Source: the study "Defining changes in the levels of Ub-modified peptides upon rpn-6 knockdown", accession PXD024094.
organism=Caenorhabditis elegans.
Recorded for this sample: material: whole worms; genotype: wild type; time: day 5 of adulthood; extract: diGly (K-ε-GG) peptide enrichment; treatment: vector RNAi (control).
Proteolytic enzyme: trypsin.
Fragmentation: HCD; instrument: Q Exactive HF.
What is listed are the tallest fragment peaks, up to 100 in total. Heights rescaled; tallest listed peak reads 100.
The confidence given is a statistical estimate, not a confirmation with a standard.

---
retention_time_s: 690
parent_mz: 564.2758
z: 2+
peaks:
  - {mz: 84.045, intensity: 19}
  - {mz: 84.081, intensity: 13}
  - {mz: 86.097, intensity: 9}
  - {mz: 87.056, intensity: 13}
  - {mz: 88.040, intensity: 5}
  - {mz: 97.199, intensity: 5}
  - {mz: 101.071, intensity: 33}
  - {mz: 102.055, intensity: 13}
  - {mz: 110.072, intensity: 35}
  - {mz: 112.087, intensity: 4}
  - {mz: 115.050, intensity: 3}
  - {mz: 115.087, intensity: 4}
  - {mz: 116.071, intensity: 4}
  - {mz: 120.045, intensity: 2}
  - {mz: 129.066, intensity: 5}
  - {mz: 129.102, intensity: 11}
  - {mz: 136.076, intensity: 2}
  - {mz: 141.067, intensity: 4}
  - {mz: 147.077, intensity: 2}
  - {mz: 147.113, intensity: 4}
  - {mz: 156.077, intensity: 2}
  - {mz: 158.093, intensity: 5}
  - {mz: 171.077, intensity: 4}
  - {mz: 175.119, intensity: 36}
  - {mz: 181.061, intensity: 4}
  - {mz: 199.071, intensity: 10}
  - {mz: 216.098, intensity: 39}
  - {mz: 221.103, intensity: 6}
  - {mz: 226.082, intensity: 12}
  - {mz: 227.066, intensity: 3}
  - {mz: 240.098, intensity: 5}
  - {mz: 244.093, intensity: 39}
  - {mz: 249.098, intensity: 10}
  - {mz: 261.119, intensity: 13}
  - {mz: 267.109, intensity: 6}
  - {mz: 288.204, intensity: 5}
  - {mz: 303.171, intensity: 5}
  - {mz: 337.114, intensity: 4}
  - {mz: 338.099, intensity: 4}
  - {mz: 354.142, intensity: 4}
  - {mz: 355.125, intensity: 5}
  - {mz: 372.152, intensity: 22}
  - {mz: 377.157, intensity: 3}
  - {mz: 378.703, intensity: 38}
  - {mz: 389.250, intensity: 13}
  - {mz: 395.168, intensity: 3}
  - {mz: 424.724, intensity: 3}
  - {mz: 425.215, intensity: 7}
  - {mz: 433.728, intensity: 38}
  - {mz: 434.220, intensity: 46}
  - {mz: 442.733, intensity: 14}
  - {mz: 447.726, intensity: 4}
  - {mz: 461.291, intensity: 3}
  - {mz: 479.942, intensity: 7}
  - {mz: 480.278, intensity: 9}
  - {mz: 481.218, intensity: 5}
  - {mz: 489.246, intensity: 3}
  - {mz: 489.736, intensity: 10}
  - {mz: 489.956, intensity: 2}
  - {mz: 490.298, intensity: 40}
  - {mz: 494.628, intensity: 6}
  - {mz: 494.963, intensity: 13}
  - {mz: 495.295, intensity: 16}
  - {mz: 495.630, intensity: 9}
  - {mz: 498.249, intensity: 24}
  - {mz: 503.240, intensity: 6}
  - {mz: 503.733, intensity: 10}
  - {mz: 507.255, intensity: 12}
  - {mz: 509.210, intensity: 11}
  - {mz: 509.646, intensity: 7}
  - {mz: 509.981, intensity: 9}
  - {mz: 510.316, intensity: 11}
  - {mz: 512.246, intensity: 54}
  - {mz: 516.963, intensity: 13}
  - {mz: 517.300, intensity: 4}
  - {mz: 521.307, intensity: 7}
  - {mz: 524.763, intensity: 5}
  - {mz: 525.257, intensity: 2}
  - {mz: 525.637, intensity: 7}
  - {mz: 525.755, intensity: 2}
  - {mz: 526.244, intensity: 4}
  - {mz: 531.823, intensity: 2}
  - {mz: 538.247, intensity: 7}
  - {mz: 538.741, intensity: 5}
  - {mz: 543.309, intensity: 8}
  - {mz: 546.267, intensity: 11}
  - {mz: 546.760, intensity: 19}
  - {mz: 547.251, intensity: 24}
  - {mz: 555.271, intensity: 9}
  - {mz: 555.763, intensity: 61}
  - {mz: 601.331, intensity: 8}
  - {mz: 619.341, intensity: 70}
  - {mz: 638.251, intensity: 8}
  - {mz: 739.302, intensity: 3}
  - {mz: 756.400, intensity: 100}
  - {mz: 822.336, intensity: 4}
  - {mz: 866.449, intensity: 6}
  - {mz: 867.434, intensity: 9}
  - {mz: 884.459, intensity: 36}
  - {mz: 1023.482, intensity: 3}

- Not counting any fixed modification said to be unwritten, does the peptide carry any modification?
  No modifications to list.

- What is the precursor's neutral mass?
  Neutral mass = 2 × (m/z − 1.00728) = 1126.537 Da.

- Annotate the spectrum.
  175.12 y1 +R
288.20 y2 +I
389.25 y3 +T
490.30 y4 +T
619.34 y5 +E
756.40 y6 +H
378.70 y6 2+
884.46 y7 +Q
442.73 y7 2+
507.26 y8 2+ +E
244.09 b2 +NE
372.15 b3 +Q
509.21 b4 +H
638.25 b5 +E
739.30 b6 +T
158.09 y1-NH3
601.33 y5-H2O
866.45 y7-H2O
867.43 y7-NH3
433.73 y7-H2O 2+
434.22 y7-NH3 2+
498.25 y8-H2O 2+
226.08 b2-H2O
227.07 b2-NH3
354.14 b3-H2O
355.13 b3-NH3
822.34 b7-H2O
87.06 a1
216.10 a2
481.22 a4
555.27 parent-H2O 2+
555.76 parent-NH3 2+
249.10 internal HE-H2O
267.11 internal HE
377.16 internal EQH-H2O
395.17 internal EQH
84.05 immonium E-H2O
86.10 immonium L/I
101.07 immonium Q
102.06 immonium E
110.07 immonium H
112.09 immonium R-NH3

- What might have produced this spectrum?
  NEQHETTIR (prob. 99%)

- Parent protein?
  Vitellogenin-6 (vit-6, P18948), residues 561 to 569.